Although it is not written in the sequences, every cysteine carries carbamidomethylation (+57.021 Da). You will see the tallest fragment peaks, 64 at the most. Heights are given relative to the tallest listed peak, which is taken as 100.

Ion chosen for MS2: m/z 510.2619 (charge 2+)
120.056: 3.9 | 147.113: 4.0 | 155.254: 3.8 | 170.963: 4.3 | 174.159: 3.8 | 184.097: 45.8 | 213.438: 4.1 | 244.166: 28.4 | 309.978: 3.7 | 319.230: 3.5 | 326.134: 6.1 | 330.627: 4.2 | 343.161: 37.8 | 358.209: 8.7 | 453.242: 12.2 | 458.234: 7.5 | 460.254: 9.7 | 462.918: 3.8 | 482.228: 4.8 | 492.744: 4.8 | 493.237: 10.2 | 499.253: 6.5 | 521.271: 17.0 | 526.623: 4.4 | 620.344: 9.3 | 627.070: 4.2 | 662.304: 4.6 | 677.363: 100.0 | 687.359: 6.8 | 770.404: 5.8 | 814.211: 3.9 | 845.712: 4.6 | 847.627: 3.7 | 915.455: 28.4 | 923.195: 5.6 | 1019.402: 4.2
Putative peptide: NK[+100.0160]GVYNPK (99%)
Modified residues: succinylation on K2
Monoisotopic mass: 1018.5084 Da
Mass error: +0.9 ppm
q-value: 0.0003
From protein: Malate dehydrogenase, mitochondrial (MDH1, P17505)
Organism: Saccharomyces cerevisiae
Neutral mass: 1018.509 Da
Identified fragments: 147.113: y1 | 244.166: y2 | 358.209: y3 | 521.271: y4 | 620.344: y5 | 677.363: y6 | 453.242: y7^2+ | 343.161: b2 | 499.253: b4 | 326.134: b2-NH3 | 482.228: b4-NH3

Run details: Species of origin: Saccharomyces cerevisiae. Sample details: material: mitochondria (mitoplasts); genotype: wild type; extract: anti-succinyllysine enrichment. The sample was digested using trypsin. MS2 spectra: HCD, acquired on LTQ Orbitrap Elite.